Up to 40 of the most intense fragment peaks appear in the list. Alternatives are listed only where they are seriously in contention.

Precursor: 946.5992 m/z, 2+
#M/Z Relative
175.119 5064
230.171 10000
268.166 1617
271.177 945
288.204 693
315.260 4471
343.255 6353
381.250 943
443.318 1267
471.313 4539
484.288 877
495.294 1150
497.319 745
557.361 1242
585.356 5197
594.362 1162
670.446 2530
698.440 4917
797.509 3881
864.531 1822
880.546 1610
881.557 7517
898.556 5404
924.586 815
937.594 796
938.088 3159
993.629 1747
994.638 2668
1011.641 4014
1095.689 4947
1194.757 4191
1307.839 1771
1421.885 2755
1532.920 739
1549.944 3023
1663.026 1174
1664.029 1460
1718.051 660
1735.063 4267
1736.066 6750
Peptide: [TMT6plex]-LQNLVTIPLGLNVLR
Confidence: very strong, 99%
Chemical formula: C84[13C]4H155N22[15N]O22
Monoisotopic mass: 1891.1822 Da
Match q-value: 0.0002
Measured neutral mass: 1891.184 Da
Fragment assignments:
mz,ion
230.171,intact tag
881.557,y8
343.255,b1
898.556,b6
585.356,b3
175.119,y1
1095.689,y10
698.440,b4
471.313,b2
315.260,a1
1194.757,y11
1011.641,b7
797.509,b5
938.088,p-17^2
1549.944,y14
1421.885,y13
994.638,y9
670.446,a4
864.531,y8-17
1307.839,y12
993.629,b7-18
268.166,internal PLG
880.546,b6-18
443.318,a2
557.361,a3
594.362,internal PLGLNV
495.294,internal PLGLN
271.177,y2-17
381.250,internal IPLG
484.288,y4-17
937.594,p-18^2
1532.920,y14-17
288.204,y2

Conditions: The analysed material came from Synechococcus elongatus PCC 7942 = FACHB-805. Experimental condition: strain: PCC 7942; time: dusk; extract: insoluble pellet fraction. Proteolysis was carried out with trypsin. Note that the data were acquired on Orbitrap Fusion Lumos with HCD fragmentation.